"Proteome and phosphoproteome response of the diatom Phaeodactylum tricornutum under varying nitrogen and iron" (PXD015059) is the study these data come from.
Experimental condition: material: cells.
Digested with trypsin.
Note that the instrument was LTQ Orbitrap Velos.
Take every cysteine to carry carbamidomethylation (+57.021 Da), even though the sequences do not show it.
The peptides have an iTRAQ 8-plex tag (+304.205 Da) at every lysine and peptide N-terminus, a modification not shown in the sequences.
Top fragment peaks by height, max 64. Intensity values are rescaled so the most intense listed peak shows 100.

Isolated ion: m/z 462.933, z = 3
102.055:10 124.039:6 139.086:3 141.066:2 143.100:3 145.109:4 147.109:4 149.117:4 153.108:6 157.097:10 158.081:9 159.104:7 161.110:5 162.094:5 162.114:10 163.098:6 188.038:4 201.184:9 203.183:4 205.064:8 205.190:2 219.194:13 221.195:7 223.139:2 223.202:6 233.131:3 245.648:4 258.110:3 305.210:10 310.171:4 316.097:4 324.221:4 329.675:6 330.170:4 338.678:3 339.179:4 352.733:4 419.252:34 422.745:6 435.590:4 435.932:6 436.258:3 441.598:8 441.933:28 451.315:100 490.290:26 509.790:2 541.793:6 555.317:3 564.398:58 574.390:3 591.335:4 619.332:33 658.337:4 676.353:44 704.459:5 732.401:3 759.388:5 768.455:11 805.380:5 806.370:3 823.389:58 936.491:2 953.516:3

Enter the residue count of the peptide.
7 residues in total.

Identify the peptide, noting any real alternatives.
1. NAEGM(+15.99)LK	0.99

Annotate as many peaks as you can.
  102.055 imm(E)
  205.064 int. GM(+15.99)
  305.210 tag ion
  419.252 b1
  441.598 precursor-CH4SO 3+
  451.315 y1
  490.290 b2
  564.398 y2
  591.335 a3
  619.332 b3
  658.337 b4-H2O
  676.353 b4
  704.459 y4-CH4SO
  759.388 b5-CH4SO
  768.455 y4
  805.380 b5-H2O
  806.370 b5-NH3
  823.389 b5

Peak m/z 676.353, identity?
Peak m/z 676.353 -> b4: the first 4 residues (NAEG), charge 1+.

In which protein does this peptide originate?
Uncharacterized protein (PTTT1_LOCUS47237, A0A8J9TLQ0), residues 81 to 87.